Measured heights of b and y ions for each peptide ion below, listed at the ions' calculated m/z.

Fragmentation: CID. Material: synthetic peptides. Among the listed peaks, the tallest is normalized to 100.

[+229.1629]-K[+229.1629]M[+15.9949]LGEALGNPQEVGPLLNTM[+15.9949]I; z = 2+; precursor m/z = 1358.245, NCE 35
494.2279 : 3 y4
587.4281 : 9 b1
607.3120 : 7 y5
734.4635 : 5 b2
743.4286 : 3 b10^2
807.4579 : 5 b11^2
817.4488 : 18 y7
847.5475 : 5 b3
871.9792 : 24 b12^2
874.4703 : 57 y8
904.5690 : 4 b4
921.5134 : 39 b13^2
950.0242 : 15 b14^2
973.5387 : 18 y9
998.5505 : 7 b15^2
1033.6116 : 15 b5
1055.0925 : 38 b16^2
1102.5813 : 9 y10
1104.6487 : 18 b6
1111.6346 : 26 b17^2
1168.6560 : 34 b18^2
1217.7328 : 36 b7
1219.1799 : 23 b19^2
1230.6399 : 1 y11
1274.7543 : 15 b8
1292.6976 : 23 b20^2
1327.6926 : 65 y12
1388.7972 : 89 b9
1441.7356 : 3 y13
1485.8500 : 1 b10
1498.7570 : 7 y14
1611.8411 : 3 y15
1613.9086 : 19 b11
1682.8782 : 5 y16
1742.9512 : 38 b12
1842.0195 : 100 b13
1868.9423 : 1 y18
1899.0410 : 22 b14

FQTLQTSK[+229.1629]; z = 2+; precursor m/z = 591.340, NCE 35
276.1343 : 25 b2
376.2757 : 25 y1
463.3078 : 50 y2
564.3555 : 100 y3
692.4140 : 75 y4
805.4981 : 25 y5
906.5458 : 75 y6

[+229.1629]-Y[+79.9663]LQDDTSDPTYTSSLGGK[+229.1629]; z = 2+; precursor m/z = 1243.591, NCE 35
376.2757 : 6 y1
433.2972 : 9 y2
473.1999 : 15 b1
490.3187 : 31 y3
586.2839 : 9 b2
603.4027 : 13 y4
690.4348 : 14 y5
714.3425 : 17 b3
777.4668 : 26 y6
829.3694 : 69 b4
878.5145 : 37 y7
944.3964 : 100 b5
1041.5778 : 24 y8
1045.4441 : 6 b6
1132.4761 : 7 b7
1142.6255 : 7 y9
1247.5031 : 25 b8
1344.5558 : 1 b9
1354.7052 : 12 y11
1441.7372 : 8 y12
1445.6035 : 1 b10
1542.7849 : 39 y13
1608.6669 : 2 b11
1657.8118 : 24 y14
1709.7145 : 1 b12
1772.8387 : 5 y15
1883.7786 : 2 b14
1900.8973 : 2 y16

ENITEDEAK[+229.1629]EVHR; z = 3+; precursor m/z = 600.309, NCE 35
175.1190 : 2 y1
206.1268 : 1 y3^2
244.0928 : 6 b2
312.1779 : 16 y2
357.1768 : 2 b3
411.2463 : 13 y3
449.2770 : 11 y5^2
484.7956 : 20 y6^2
540.2889 : 12 y4
549.3169 : 38 y7^2
587.2672 : 3 b5
606.8303 : 27 y8^2
630.3195 : 3 b9^2
671.3516 : 41 y9^2
694.8408 : 5 b10^2
702.2941 : 2 b6
721.8755 : 100 y10^2
744.3750 : 1 b11^2
778.4175 : 27 y11^2
812.9044 : 9 b12^2

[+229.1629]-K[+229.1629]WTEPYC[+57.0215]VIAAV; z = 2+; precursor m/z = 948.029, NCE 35
587.4281 : 2 b1
632.3436 : 3 y6
712.3759 : 29 b7^2
761.9100 : 63 b8^2
773.5074 : 1 b2
818.4521 : 80 b9^2
853.9706 : 100 b10^2
874.5551 : 2 b3
889.4892 : 28 b11^2
892.4597 : 2 y8
1003.5977 : 12 b4
1263.7137 : 2 b6
1522.8129 : 2 b8

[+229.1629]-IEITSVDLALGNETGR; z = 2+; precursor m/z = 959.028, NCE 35
333.1881 : 6 y3
343.2543 : 15 b1
462.2307 : 1 y4
472.2969 : 40 b2
572.8015 : 1 y11^2
576.2736 : 3 y5
585.3809 : 20 b3
616.3175 : 3 y12^2
633.2951 : 15 y6
666.8413 : 1 y13^2
686.4286 : 18 b4
746.3792 : 15 y7
773.4606 : 14 b5
787.9047 : 2 y15^2
817.4163 : 16 y8
872.5291 : 12 b6
930.5003 : 100 y9
987.5560 : 77 b7
1045.5272 : 22 y10
1100.6400 : 15 b8
1144.5957 : 11 y11
1171.6771 : 25 b9
1231.6277 : 23 y12
1284.7612 : 12 b10
1332.6754 : 36 y13
1341.7827 : 4 b11
1445.7594 : 23 y14
1455.8257 : 3 b12
1574.8020 : 30 y15
1584.8682 : 7 b13
1685.9159 : 1 b14
1742.9374 : 6 b15

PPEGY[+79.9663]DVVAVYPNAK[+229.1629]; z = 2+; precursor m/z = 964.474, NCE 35
324.1554 : 2 b3
376.2757 : 14 y1
381.1768 : 2 b4
447.3128 : 6 y2
561.3558 : 4 y3
624.2065 : 13 b5
658.4086 : 69 y4
739.2335 : 20 b6
774.3890 : 2 y11^2
802.8998 : 2 y12^2
821.4719 : 90 y5
838.3019 : 16 b7
867.4211 : 5 y13^2
915.9474 : 100 y14^2
920.5403 : 30 y6
937.3703 : 31 b8
991.5774 : 34 y7
1008.4074 : 14 b9
1090.6458 : 14 y8
1107.4758 : 43 b10
1189.7142 : 14 y9
1270.5392 : 21 b11
1304.7412 : 3 y10
1367.5919 : 1 b12
1481.6349 : 1 b13
1552.6720 : 4 b14
1604.7922 : 1 y12

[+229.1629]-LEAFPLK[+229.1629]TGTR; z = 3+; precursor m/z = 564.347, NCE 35
175.1190 : 12 y1
333.1881 : 5 y3
343.2543 : 19 b1
396.2505 : 5 y5^2
434.2358 : 14 y4
452.7925 : 2 y6^2
472.2969 : 49 b2
501.3189 : 58 y7^2
543.3340 : 88 b3
574.8531 : 14 y8^2
610.3716 : 100 y9^2
629.4022 : 95 b7^2
674.8929 : 53 y10^2
679.9260 : 33 b8^2
690.4024 : 72 b4
708.4368 : 37 b9^2
758.9606 : 77 b10^2
791.4937 : 7 y5
900.5392 : 5 b6
904.5778 : 2 y6
1001.6305 : 23 y7
1148.6989 : 5 y8
1219.7361 : 2 y9

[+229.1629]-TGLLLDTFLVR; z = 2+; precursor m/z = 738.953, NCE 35
331.2179 : 5 b1
387.2714 : 2 y3
388.2393 : 7 b2
501.3234 : 17 b3
534.3398 : 2 y4
614.4075 : 23 b4
635.3875 : 100 y5
727.4915 : 7 b5
750.4145 : 7 y6
842.5185 : 92 b6
863.4985 : 12 y7
943.5662 : 8 b7
976.5826 : 14 y8
1089.6666 : 4 y9
1090.6345 : 12 b8
1146.6881 : 14 y10
1203.7186 : 11 b9
1302.7871 : 8 b10